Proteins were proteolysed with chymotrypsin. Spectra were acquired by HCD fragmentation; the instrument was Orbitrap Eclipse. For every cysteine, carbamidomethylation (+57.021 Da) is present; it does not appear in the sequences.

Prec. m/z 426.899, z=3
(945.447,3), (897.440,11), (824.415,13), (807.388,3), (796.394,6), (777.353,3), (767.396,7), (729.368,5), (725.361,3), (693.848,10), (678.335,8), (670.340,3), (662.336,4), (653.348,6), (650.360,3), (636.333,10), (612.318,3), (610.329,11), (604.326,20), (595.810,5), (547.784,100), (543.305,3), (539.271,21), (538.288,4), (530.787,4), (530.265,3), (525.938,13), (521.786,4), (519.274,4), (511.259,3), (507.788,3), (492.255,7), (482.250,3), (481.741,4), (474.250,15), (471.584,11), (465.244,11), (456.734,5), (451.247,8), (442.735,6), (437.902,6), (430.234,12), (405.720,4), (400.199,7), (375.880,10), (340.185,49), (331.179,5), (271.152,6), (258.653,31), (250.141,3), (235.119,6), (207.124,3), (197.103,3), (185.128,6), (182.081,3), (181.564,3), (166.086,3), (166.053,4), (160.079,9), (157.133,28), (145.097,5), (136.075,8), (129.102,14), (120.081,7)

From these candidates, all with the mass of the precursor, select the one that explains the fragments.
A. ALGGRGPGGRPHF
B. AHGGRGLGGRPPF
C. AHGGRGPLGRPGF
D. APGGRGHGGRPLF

ALGGRGPGGRPHF, listed as A. Totals of matched b and y ions: 9 for A, 3 for B, 2 for C and 2 for D.

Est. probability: 99%
Fragment matches: immonium F = 120.081 | a2 = 157.133 | y1 = 166.086 | b2 = 185.128 | internal GGR = 271.152 | y3 = 400.199 | y9-NH3(2+) = 482.250 | y10(2+) = 519.274 | y4-H2O = 538.288 | y4-NH3 = 539.271 | y11(2+) = 547.784 | y12-NH3(2+) = 595.810 | y12(2+) = 604.326 | y6 = 670.340 | y7 = 767.396 | y8-NH3 = 807.388 | y8 = 824.415